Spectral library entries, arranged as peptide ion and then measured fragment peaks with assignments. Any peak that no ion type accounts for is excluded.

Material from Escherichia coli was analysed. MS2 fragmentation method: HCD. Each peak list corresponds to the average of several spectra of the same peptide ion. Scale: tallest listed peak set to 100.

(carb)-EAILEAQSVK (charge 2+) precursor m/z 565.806
101.071 7 = imm(Q)
102.055 25 = imm(E)
129.102 26 = y1-H2O
130.086 13 = y1-NH3
145.061 23 = a1
147.113 27 = y1
157.133 16 = int. AI-CO
173.056 81 = b1
185.128 6 = int. AI
201.087 6 = int. EA
215.139 16 = int. LE-CO
243.133 7 = int. LE
244.092 100 = b2
314.170 6 = int. LEA
329.181 16 = a3
333.213 16 = y3
357.176 29 = b3
461.272 6 = y4
532.308 27 = y5
661.351 49 = y6
774.434 78 = y7
887.518 14 = y8
958.554 16 = y9
Assignment confidence: 99%

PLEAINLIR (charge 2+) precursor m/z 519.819
84.045 6 = imm(E-H2O)
86.097 100 = imm(L/I)
102.056 7 = imm(E)
175.119 14 = y1
183.149 11 = a2
211.144 6 = b2
699.452 4 = y6
828.495 9 = y7
941.579 3 = y8
Assignment confidence: 99%

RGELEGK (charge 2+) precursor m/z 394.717
102.055 27 = imm(E)
112.087 10 = imm(R-NH3)
129.102 100 = y1-H2O
130.086 52 = y1-NH3
147.113 47 = y1
186.124 19 = y2-H2O
187.108 13 = y2-NH3
204.134 63 = y2
220.117 8 = b4-NH3(2+)
315.174 18 = a3
326.146 15 = b3-NH3
343.172 65 = b3
428.262 33 = a4
439.230 8 = b4-NH3
456.257 50 = b4
557.305 67 = a5
568.274 9 = b5-NH3
585.299 52 = b5
614.327 19 = a6
642.320 25 = b6
Assignment confidence: 98%

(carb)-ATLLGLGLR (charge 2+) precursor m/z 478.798
74.061 8 = imm(T)
86.098 73 = imm(L/I)
87.056 7 = a1
115.051 13 = b1
158.093 4 = y1-NH3
175.120 15 = y1
187.145 9 = int. TL-CO
188.104 6 = a2
197.129 5 = int. TL-H2O
198.088 29 = b2-H2O
215.140 5 = int. TL
216.099 42 = b2
301.188 8 = a3
311.172 34 = b3-H2O
328.199 5 = y3-NH3
329.183 28 = b3
345.226 16 = y3
442.267 4 = b4
458.311 10 = y4
498.308 4 = y5-NH3
515.332 100 = y5
628.416 70 = y6
741.500 17 = y7
842.549 8 = y8
Assignment confidence: 99%